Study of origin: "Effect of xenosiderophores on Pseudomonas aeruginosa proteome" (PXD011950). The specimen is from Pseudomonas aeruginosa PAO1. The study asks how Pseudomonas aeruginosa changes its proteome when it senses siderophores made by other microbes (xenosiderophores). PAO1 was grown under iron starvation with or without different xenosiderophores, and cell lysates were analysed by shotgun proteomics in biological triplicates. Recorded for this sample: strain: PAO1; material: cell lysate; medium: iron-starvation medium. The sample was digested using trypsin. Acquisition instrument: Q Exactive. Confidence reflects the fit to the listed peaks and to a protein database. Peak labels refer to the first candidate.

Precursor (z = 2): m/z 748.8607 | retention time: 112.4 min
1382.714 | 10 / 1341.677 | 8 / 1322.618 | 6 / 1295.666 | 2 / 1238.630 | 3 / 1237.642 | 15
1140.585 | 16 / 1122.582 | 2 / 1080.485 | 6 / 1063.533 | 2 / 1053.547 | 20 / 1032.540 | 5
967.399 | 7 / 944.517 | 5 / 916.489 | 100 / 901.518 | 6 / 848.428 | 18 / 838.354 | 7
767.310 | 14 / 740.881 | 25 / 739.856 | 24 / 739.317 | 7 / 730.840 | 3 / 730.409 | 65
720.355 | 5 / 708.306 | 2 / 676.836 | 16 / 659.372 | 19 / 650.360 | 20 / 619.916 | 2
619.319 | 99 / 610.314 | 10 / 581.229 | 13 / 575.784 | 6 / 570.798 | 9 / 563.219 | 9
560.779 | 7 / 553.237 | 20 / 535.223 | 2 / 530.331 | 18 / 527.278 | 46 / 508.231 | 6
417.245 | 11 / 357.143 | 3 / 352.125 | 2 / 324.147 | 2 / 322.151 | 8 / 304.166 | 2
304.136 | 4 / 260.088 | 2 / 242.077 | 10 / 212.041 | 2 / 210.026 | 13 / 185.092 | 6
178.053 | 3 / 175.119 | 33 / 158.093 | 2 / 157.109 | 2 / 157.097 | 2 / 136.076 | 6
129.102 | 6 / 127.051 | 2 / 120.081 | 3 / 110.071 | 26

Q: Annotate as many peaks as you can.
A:
mz,ion
916.489,y7
619.319,y10++
730.409,y6
527.278,y8++
175.119,y1
110.071,imm. H
739.856,precursor-H2O++
553.237,a6
1053.547,y8
659.372,y5
530.331,y4
1140.585,y9
676.836,y11++
1237.642,y10
767.310,b7
581.229,b6
417.245,y3
610.314,y10-H2O++
242.077,b3-H2O
563.219,b6-H2O
570.798,y9++
322.151,internal PSH
838.354,b8
739.317,a7
967.399,b9
1080.485,b10
185.092,internal PS
508.231,internal PSHW
1322.618,b12
720.355,y12++
357.143,b4
1122.582,y9-H2O
157.109,y1-H2O
324.147,internal HW
157.097,internal PS-CO
260.088,b3
158.093,y1-NH3
127.051,b2-H2O
304.166,y2

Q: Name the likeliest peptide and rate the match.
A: GSDPSHWAELLER (0.99)

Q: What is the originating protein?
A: Pyochelin synthetase PchF (pchF, Q9HWG4), residues 729 to 741.

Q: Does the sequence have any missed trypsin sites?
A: Missed cleavages: none.

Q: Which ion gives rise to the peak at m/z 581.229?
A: The signal at m/z 581.229 corresponds to b6, namely the first 6 residues (GSDPSH), charge 1+.